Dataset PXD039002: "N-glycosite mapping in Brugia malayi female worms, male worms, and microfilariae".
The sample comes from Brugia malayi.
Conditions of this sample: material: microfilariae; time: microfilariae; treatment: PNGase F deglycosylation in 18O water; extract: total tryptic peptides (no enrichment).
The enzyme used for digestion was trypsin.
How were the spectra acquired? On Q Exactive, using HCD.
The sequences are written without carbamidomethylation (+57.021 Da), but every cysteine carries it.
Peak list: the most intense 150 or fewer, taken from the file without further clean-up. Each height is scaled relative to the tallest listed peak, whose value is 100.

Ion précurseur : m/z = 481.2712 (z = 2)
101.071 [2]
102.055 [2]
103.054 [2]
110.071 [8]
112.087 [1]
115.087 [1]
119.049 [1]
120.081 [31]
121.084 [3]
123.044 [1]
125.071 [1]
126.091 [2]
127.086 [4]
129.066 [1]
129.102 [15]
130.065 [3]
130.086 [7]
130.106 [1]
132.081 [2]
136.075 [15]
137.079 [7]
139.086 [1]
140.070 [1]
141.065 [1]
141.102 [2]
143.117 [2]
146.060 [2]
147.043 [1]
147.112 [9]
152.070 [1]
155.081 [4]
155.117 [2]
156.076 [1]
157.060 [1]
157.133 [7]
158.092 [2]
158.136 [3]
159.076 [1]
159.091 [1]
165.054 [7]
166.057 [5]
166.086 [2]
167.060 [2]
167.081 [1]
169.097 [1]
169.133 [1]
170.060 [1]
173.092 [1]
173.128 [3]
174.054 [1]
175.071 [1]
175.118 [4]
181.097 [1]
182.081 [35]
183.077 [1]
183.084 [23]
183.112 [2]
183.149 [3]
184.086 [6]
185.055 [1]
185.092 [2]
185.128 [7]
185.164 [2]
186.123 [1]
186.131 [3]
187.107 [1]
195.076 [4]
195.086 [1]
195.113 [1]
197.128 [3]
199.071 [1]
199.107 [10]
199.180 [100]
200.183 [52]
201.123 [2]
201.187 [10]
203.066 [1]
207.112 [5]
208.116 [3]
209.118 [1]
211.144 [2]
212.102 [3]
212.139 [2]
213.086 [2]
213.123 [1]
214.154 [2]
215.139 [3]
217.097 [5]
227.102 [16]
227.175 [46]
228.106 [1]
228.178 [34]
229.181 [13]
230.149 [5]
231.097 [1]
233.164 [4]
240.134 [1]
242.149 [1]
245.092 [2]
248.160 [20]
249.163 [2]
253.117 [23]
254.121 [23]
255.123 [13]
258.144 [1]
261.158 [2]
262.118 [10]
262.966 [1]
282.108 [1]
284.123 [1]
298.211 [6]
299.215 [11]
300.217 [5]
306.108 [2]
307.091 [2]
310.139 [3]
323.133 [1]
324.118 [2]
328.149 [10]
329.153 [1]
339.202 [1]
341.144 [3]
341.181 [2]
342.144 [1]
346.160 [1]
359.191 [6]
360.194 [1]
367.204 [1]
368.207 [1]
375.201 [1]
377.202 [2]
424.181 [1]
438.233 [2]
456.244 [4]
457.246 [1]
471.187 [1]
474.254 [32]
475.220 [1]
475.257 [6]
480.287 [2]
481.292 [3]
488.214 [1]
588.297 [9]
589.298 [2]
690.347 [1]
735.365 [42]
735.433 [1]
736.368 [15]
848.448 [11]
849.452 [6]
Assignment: ILFNPETK (0.99)
Mods: none | Molecular formula: C45H72N10O13 | Monoisotopic mass: 960.5280 Da | Mass error: -0.2 ppm | Explained intensity: 49% | Cleavages seen: 7 of 7 | Measured neutral mass: 960.528 Da | Residues whose order the peaks leave open: none
Marked peaks: [(102.055, "immonium E"), (120.081, "immonium F"), (121.084, "immonium F isotope"), (129.102, "y1-18"), (130.086, "y1-17"), (130.106, "y1-18 isotope"), (147.112, "y1"), (199.107, "internal PE-28"), (199.180, "a2"), (212.102, "internal NP"), (213.086, "internal ET-18"), (227.102, "internal PE"), (227.175, "b2"), (228.106, "internal PE isotope"), (230.149, "y2-18"), (231.097, "internal ET"), (233.164, "internal LF-28"), (248.160, "y2"), (249.163, "y2 isotope"), (261.158, "internal LF"), (262.118, "internal FN"), (310.139, "internal PET-18"), (323.133, "internal NPE-18"), (328.149, "internal PET"), (329.153, "internal PET isotope"), (341.144, "internal NPE"), (359.191, "y3-18"), (360.194, "y3-18 isotope"), (375.201, "internal LFN"), (377.202, "y3"), (456.244, "y4-18"), (457.246, "y4-18 isotope"), (474.254, "y4"), (475.257, "y4 isotope"), (488.214, "internal FNPE"), (588.297, "y5"), (589.298, "y5 isotope"), (735.365, "y6"), (736.368, "y6 isotope"), (848.448, "y7"), (849.452, "y7 isotope")]